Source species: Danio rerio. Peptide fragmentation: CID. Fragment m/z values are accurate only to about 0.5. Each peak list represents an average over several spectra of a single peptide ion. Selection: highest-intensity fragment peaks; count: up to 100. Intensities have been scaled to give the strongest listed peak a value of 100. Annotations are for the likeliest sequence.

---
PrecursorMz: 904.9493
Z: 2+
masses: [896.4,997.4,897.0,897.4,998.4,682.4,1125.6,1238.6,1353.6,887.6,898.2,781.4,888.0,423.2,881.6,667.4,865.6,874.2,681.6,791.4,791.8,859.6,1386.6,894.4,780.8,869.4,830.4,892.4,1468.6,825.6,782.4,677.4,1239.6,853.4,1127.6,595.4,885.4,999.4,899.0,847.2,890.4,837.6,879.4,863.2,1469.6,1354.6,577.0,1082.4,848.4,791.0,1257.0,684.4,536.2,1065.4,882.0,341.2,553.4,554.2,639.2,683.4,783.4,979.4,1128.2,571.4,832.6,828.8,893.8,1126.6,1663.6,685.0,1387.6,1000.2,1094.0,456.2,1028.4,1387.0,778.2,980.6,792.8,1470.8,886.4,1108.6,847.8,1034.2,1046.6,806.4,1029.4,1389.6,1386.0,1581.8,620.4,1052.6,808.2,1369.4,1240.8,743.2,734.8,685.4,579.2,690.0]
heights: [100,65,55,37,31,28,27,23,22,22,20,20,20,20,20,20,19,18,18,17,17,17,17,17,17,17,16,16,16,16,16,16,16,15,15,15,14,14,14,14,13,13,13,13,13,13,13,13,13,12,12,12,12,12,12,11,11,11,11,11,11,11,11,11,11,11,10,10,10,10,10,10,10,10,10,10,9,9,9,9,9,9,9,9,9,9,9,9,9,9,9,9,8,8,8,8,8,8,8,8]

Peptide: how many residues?
Its length is 16 residues.

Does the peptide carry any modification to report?
No reportable modification.

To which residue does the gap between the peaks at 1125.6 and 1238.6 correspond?
Subtraction gives 113.0, which matches the residue mass of leucine or isoleucine (L/I) (113.1).

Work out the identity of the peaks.
423.2	y3 +FEK
682.4	y6 +SGD
781.4	y7 +V
997.4	y9 +SE
1125.6	y10 +K
1238.6	y11 +L
1353.6	y12 +D
677.4	y12 2+
1468.6	y13 +D
734.8	y13 2+
1581.8	y14 +I
791.4	y14 2+
341.2	b3 +NLI
456.2	b4 +D
684.4	b6 +DL
1127.6	b10
1386.6	b13 +SGD
892.4	y8-H2O
979.4	y9-H2O
667.4	b6-NH3
896.4	parent-H2O 2+
683.4	y6 isotope
998.4	y9 isotope
1126.6	y10 isotope
1239.6	y11 isotope
1354.6	y12 isotope
1469.6	y13 isotope

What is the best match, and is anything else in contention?
NLIDDLKSEVSGDFEK, very strong

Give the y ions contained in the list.
y3, y6, y7, y9, y10, y11, y12, y13 and y14.

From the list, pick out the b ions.
b3, b4, b6, b10 and b13.